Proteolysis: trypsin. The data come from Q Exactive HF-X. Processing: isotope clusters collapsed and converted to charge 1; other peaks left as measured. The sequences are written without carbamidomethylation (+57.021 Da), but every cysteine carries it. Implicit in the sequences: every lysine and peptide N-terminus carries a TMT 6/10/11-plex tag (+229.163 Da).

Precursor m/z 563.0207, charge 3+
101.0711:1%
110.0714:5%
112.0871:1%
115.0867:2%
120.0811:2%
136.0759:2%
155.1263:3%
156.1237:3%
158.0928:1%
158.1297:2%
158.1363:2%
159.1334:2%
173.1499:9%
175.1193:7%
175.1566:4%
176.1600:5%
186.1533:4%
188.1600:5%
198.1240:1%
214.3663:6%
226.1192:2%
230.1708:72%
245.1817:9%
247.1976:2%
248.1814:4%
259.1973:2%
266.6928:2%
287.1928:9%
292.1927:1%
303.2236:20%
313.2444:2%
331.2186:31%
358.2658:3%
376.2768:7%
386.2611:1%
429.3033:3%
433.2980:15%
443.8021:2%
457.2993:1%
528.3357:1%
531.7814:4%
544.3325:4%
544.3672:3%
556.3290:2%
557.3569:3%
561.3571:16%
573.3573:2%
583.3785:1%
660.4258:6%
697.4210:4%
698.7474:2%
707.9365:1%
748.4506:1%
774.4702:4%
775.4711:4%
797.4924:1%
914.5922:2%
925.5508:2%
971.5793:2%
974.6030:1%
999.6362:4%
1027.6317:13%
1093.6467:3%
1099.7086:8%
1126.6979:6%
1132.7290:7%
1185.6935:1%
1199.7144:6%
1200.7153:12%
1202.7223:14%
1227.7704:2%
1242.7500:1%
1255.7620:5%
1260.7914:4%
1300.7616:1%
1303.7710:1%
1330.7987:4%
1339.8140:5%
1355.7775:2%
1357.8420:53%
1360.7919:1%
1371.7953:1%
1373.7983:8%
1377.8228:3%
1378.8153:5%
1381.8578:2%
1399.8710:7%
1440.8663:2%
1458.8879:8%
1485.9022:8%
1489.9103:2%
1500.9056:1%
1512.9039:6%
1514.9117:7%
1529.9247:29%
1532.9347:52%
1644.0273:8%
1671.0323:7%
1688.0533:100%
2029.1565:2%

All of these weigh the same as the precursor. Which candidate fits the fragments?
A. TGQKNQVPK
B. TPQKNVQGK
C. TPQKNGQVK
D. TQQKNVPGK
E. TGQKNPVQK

B, i.e. TPQKNVQGK.

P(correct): 0.99
Assignments: 230.17 (tag ion) | 331.22 (b1) | 303.22 (a1) | 561.36 (y3) | 433.30 (y2) | 1027.63 (b5) | 376.28 (y1) | 660.43 (y4) | 1126.70 (b6) | 1339.81 (y8-NH3) | 999.64 (a5) | 774.47 (y5) | 544.33 (y3-NH3) | 358.27 (y1-H2O) | 556.33 (b3) | 101.07 (immonium Q) | 457.30 (b4++) | 528.34 (a3) | 1242.75 (y7-NH3)